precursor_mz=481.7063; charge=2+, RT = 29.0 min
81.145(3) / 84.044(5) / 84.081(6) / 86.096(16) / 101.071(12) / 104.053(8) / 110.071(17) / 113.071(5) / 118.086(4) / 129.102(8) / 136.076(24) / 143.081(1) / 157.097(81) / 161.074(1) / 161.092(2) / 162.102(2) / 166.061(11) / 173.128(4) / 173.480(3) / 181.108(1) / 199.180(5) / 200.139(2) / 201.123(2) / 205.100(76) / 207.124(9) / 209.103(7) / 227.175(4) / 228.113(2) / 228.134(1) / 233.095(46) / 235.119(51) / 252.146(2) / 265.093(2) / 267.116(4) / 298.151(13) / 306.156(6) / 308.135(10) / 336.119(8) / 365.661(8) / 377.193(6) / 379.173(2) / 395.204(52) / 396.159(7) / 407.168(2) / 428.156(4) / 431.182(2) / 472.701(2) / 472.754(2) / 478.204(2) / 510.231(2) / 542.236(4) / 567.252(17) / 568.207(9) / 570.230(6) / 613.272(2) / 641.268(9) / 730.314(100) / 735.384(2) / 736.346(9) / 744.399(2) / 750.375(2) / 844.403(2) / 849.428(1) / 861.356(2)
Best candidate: TMYGDPHAA
Chance of being right: 99%
Modified residues: none
Molecular formula: C41H59N11O14S
Calculated monoisotopic mass: 961.3964 Da
Backbone bonds with an ion: 7 of 8
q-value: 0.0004
Protein match: Homeobox protein Meis1 (MEIS1, O00470)
Protein positions: 22-30
Organism: Homo sapiens
Observed mass: 961.398 Da
Order not fixed by the main ion series: none
Peak identities:
- imm. M, 104.053
- imm. H, 110.071
- imm. Y, 136.076
- y2-H2O, 143.081
- y2, 161.092
- int. HA-CO, 181.108
- a2, 205.100
- int. PH-CO, 207.124
- int. HA, 209.103
- b2, 233.095
- int. PH, 235.119
- y3, 298.151
- int. PHA, 306.156
- int. YGD, 336.119
- y7++, 365.661
- y4-H2O, 377.193
- y4, 395.204
- b3, 396.159
- int. GDPH, 407.168
- y8++, 431.182
- precursor-H2O++, 472.701
- y5, 510.231
- y6, 567.252
- b5, 568.207
- y7, 730.314
- y8, 861.356

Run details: The biological material was derived from Homo sapiens. The sample: run type: fraction series; strain: SK-N-MC expressing HLA-A*02:01; material: cells; health: Ewing sarcoma; treatment: interferon gamma; dose: 100 IU/mL; time: 24 h; extract: HLA class I peptides (bb7.2 immunoprecipitation); fraction: 10. Digestion enzyme: none used. Recorded with HCD fragmentation (instrument: Orbitrap Fusion).